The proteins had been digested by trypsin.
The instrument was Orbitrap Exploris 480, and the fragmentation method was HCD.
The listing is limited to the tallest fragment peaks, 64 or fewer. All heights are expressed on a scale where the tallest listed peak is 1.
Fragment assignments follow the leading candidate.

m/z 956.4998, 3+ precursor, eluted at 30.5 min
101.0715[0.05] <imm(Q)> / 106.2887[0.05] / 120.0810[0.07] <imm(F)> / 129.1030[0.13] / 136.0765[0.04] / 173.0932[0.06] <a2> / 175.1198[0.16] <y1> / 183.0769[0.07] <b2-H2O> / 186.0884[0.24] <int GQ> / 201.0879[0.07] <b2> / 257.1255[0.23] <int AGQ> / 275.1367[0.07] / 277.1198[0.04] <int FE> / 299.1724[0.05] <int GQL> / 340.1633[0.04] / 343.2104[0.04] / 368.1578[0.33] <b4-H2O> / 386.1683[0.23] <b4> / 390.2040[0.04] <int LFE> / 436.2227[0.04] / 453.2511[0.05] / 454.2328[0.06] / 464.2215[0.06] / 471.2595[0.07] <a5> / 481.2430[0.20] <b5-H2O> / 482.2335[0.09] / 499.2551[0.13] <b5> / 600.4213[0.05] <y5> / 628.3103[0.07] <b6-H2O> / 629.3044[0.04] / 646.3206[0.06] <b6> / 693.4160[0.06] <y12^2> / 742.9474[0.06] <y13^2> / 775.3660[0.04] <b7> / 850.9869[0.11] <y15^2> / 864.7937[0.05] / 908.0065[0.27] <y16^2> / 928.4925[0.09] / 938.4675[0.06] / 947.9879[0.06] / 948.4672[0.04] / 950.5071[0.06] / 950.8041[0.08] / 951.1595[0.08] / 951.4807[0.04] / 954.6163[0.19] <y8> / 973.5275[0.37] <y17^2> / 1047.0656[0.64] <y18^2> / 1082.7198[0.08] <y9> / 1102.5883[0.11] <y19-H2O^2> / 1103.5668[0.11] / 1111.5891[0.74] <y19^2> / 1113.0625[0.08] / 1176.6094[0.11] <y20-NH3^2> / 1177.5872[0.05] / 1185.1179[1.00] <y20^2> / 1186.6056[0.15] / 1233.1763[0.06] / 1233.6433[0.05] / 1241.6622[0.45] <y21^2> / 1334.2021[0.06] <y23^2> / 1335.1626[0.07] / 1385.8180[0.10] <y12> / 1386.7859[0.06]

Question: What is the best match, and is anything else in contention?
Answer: EAGQLFEFMNSEVSSEKPKEAIIKR
How sure: almost certain

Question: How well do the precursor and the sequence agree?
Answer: Theoretical m/z 956.4918; mass error +8.4 ppm.

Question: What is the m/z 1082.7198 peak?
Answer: The peak at m/z 1082.7198 is the ion y9, which here means the last 9 residues (KPKEAIIKR), charge 1+.

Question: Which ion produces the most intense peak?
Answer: What appears at m/z 1185.1179 is y20^2, namely the last 20 residues (FEFMNSEVSSEKPKEAIIKR), charge 2+.

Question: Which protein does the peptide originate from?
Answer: Ornithine cyclodeaminase (MMP1218, Q6LXX7, Methanococcus maripaludis), residues 164 to 188.